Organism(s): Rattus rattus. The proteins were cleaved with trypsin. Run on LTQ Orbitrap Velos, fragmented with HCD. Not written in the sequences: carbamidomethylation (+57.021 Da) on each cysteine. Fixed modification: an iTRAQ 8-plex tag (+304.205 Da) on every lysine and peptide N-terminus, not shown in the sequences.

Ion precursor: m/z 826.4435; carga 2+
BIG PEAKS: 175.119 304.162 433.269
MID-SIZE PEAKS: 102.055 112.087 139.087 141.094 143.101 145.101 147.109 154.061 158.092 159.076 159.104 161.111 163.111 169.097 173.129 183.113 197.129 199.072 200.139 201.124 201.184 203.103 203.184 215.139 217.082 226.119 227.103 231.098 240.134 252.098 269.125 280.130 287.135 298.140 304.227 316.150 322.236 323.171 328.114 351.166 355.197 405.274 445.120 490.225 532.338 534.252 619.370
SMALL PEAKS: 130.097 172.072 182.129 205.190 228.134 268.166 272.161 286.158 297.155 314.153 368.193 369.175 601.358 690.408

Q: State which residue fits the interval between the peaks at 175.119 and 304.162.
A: The spacing comes out at 129.043. That corresponds to glutamate (E), residue mass 129.043.

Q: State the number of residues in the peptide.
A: Length: 12 residues.

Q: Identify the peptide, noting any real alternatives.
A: QVSALTVDTEER
Estimated confidence: 0.99

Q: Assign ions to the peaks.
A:
y1 175.119
y2 304.162
y4 534.252
b1 433.269
b2 532.338
b3 619.370
b4 690.408
y1-NH3 158.092
y2-NH3 287.135
b3-H2O 601.358
a1 405.274
int. SAL 272.161
int. TVD-H2O 298.140
int. TVD 316.150
immonium E 102.055
immonium R-NH3 112.087

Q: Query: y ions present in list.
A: y1, y2 and y4.